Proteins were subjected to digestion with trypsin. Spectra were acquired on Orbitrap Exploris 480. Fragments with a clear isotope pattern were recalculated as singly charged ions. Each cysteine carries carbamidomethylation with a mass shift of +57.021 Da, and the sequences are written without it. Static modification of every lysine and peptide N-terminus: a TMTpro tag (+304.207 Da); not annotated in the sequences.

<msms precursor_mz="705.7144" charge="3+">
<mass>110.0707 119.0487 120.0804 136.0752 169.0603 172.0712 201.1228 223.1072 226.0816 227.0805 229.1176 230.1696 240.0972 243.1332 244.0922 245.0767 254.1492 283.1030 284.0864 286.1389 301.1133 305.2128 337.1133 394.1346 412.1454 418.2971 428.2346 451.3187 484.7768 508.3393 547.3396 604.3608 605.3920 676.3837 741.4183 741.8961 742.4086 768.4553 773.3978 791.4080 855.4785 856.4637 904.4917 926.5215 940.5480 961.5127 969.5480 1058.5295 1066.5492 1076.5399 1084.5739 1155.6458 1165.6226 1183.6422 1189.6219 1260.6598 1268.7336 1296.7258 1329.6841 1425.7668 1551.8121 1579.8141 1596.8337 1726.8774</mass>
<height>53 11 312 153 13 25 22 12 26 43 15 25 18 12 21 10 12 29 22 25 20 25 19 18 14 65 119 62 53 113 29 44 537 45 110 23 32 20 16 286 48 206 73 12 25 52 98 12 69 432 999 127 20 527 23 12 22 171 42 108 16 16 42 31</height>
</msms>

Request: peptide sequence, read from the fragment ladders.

A neutral mass of 2114.121 Da follows from the precursor at m/z 705.7144 with charge 3+.

The y ladder begins at 19.018 (water plus a proton) and is read from the C-terminus:
y1 451.3187: +432.3009 = K(+304.21)
y2 508.3393: +57.0206 = G
y3 605.3920: +97.0527 = P
y4 768.4553: +163.0633 = Y
y5 855.4785: +87.0232 = S
y6 926.5215: +71.0430 = A
Mass difference, last y ion to MH+: 1188.61 = residues left unassigned

Beginning at a proton (1.007), read the b ions from the N-terminus:
b1 418.2971: +417.2898 = L/I with the terminal +304.21
b2 547.3396: +129.0425 = E
b3 676.3837: +129.0441 = E
b4 791.4080: +115.0243 = D
b5 904.4917: +113.0837 = L/I
b6 961.5127: +57.0210 = G
b7 1076.5399: +115.0272 = D
b8 1189.6219: +113.0820 = L/I
b9 1260.6598: +71.0379 = A

Matched peptide: IEEDLGDIASYPGK. Calculated mass: 2114.139 Da. The mass differences alone cannot distinguish L from I.

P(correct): 0.90
Explained peaks: Y immonium = 136.0752, int(DLG) = 286.1389, intact tag = 305.2128, b1 = 418.2971, y1 = 451.3187, y2 = 508.3393, b2 = 547.3396, y3 = 605.3920, b3 = 676.3837, y4 = 768.4553, b4-H2O = 773.3978, b4 = 791.4080, y5 = 855.4785, b5 = 904.4917, y6 = 926.5215, b6 = 961.5127, b7-H2O = 1058.5295, b7 = 1076.5399, b8 = 1189.6219, b9 = 1260.6598, b10-H2O = 1329.6841